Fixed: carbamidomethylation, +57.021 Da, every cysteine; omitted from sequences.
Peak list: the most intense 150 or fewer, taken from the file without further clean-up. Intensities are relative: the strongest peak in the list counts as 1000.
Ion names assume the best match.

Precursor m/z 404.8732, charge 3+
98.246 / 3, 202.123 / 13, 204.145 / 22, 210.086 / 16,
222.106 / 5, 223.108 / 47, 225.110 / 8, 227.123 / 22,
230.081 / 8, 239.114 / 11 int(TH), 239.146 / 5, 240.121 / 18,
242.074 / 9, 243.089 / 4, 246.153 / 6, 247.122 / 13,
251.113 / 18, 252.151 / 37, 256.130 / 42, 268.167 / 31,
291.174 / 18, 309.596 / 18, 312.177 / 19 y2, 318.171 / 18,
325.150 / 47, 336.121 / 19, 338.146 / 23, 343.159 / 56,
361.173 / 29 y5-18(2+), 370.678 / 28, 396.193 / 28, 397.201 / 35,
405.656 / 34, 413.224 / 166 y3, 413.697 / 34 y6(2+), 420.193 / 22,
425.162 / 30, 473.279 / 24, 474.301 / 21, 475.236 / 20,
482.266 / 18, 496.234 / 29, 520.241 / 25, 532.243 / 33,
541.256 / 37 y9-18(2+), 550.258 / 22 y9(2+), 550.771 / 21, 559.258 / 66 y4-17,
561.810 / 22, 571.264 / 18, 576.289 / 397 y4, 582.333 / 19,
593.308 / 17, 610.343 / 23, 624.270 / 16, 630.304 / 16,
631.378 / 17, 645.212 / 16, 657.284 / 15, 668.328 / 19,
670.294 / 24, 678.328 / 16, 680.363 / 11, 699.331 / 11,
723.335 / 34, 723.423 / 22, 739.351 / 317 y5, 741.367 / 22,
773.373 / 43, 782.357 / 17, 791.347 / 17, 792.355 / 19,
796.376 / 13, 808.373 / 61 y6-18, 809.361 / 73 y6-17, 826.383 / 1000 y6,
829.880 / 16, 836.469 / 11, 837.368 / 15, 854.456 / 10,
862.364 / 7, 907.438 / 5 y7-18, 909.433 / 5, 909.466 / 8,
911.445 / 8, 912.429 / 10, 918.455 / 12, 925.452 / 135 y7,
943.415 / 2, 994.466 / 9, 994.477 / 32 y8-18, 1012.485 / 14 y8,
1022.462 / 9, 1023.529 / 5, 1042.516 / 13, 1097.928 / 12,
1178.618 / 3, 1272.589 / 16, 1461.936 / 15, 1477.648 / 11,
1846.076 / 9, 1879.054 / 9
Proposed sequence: ISSVSYYTHR
Chance of being right: 99%
PTMs: none | Formula: C54H81N15O17 | Precursor mass error: +3.5 ppm | Share of listed intensity explained: 61% | Bonds covered: 8 of 9 | Source protein: Ubiquitin carboxyl-terminal hydrolase 9X (Usp9x, P70398) | Species: Mus musculus | Observed mass: 1211.598 Da | Specificity: one end was not made by the enzyme | Residues whose order the peaks leave open: H9-R10

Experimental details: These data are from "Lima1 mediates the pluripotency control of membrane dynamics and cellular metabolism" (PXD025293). Sample: Mus musculus. Sample conditions: treatment: proximity-dependent biotinylation of Lima1 interactors; extract: anti-biotin antibody enrichment of biotinylated peptides. For digestion, trypsin was used. Source instrument: timsTOF Pro. Where isotope peaks gave a fragment's charge, it was converted to its singly charged m/z.